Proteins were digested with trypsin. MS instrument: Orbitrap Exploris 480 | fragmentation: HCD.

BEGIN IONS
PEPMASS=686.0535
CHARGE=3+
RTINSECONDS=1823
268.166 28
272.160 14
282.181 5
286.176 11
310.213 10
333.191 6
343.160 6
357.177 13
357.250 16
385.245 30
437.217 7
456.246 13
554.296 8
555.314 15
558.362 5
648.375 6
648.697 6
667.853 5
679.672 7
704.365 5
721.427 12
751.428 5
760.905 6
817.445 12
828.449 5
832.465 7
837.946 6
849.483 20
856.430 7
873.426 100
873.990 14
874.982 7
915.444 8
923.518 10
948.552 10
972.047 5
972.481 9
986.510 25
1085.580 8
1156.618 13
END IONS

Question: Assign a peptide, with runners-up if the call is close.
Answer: LDQVVPIASNAVQYAQIVK
Estimated probability: 99%

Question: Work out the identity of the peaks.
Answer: 272.16: IAS internal | 282.18: PIA internal | 310.21: VPI internal | 343.16: DQV internal | 357.18: b3 | 456.25: b4 | 554.30: PIASNA internal | 555.31: b5 | 558.36: y5 | 721.43: y6 | 751.43: y14²⁺ | 832.47: y7-NH3 | 849.48: y7 | 923.52: b9 | 948.55: y8

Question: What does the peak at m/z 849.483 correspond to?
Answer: The peak at m/z 849.483 is the ion y7, which here means the last 7 residues (QYAQIVK), charge 1+.

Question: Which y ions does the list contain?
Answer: y5, y6, y7, y8 and y14.

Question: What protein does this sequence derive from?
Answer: Replicative DNA helicase (dnaB, A0A7Y4IJ84), residues 95 to 113 (shared; other genes: 1).